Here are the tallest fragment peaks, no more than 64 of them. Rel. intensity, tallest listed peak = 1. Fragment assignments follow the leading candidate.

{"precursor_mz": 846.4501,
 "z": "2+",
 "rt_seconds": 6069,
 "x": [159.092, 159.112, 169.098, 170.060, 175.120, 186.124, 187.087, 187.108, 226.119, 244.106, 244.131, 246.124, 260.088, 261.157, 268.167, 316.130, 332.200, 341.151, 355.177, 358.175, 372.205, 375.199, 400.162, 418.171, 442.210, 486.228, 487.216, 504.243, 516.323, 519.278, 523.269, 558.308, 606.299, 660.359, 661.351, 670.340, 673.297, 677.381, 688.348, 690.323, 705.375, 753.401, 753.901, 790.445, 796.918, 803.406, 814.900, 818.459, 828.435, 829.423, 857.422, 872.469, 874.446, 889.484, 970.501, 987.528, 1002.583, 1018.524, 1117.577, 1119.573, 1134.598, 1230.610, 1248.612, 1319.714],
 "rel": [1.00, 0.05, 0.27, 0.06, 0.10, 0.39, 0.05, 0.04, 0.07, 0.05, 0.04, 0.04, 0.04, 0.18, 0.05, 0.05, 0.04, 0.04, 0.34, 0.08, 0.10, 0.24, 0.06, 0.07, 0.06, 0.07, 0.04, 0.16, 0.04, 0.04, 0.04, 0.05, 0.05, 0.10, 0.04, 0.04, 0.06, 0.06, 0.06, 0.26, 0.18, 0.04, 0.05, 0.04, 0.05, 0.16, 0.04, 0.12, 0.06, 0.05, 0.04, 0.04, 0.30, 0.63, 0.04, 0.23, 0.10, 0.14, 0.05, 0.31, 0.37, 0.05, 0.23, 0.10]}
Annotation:
- 261.157: y2
- 375.199: y3
- 504.243: y4
- 690.323: y5
- 803.406: y6
- 874.446: y7
- 987.528: y8
- 1134.598: y9
- 1319.714: y10
- 660.359: y10^2
- 753.401: y11^2
- 796.918: y12^2
- 187.108: b2
- 558.308: b4
- 705.375: b5
- 818.459: b6
- 1002.583: b8
- 244.131: y2-17
- 358.175: y3-17
- 486.228: y4-18
- 487.216: y4-17
- 673.297: y5-17
- 857.422: y7-17
- 970.501: y8-17
- 1117.577: y9-17
- 169.098: b2-18
- 355.177: b3-18
- 688.348: b5-17
- 872.469: b7-17
- 159.112: a2
- 677.381: a5
- 316.130: int. WE
- 332.200: int. FIA
- 372.205: int. WK[Carbamidomethyl]
- 159.092: imm W
- 753.901: y11^2+i
Top candidate: VSWK[Carbamidomethyl]FIALWENNK
Certainty: 90%
Mods: carbamidomethylation on K4; Elemental formula: C81H118N20O20; Theoretical neutral mass: 1690.8831 Da; Cleavages seen: 11 of 12; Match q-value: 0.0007

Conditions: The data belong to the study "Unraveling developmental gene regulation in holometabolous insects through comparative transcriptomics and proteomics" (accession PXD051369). The sample was obtained from Bombyx mori. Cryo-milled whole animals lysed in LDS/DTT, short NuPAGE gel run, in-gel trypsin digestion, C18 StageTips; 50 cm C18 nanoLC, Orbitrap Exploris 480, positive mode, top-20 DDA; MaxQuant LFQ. Sample conditions: material: whole animal; time: pupa, day 3 post-pupation; stage: pupa. For digestion, trypsin was used. For these measurements the instrument was Orbitrap Exploris 480 and fragmentation was done by HCD.